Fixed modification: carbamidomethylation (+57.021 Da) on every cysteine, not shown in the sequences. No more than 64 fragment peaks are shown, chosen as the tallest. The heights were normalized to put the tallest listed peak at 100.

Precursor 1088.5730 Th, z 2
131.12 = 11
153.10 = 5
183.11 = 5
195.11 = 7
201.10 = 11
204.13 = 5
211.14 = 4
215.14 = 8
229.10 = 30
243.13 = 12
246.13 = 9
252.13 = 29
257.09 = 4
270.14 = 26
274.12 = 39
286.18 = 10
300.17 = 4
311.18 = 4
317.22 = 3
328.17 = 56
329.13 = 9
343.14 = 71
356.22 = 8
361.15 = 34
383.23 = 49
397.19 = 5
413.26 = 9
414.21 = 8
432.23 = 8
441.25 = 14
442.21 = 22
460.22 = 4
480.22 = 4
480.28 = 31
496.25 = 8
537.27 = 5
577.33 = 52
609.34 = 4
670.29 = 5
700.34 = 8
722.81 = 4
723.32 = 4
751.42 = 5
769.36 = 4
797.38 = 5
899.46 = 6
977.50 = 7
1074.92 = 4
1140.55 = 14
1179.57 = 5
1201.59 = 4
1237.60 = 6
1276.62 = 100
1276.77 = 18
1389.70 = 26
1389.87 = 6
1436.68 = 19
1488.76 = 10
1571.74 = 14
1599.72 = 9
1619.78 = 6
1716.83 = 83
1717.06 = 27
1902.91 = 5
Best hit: LCSVPMVIPGRPEYPPPPLG
Conf.: 90%
PTMs: only the fixed ones
Formula: C100H158N24O26S2
Calculated mass: 2175.1221 Da
Error: +4.3 ppm
Intensity explained: 40%
Backbone bonds with an ion: 7 of 19
Precursor neutral mass: 2175.131 Da
Residues the ladder does not order: L1-C2, P5-Y14, P18-G20
Peak assignments: a(2) at 246.13 | b(2) at 274.12 | y(3) at 286.18 | int. PGR at 311.18 | int. VPM at 328.17 | b(3)-H2O at 343.14 | b(3) at 361.15 | y(4) at 383.23 | a(4) at 432.23 | int. PMVI at 441.25 | b(4)-H2O at 442.21 | b(4) at 460.22 | y(5) at 480.28 | int. PGRPE at 537.27 | y(6) at 577.33 | int. PGRPEY at 700.34

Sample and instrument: Sample species: Homo sapiens. Conditions of this sample: clinical group: histologically normal; time: adult; material: ovary; extract: basic reversed-phase peptide fractionation; method: basic reversed-phase fractionation, LTQ Orbitrap Elite; fraction: 24. Fragmentation technique: HCD.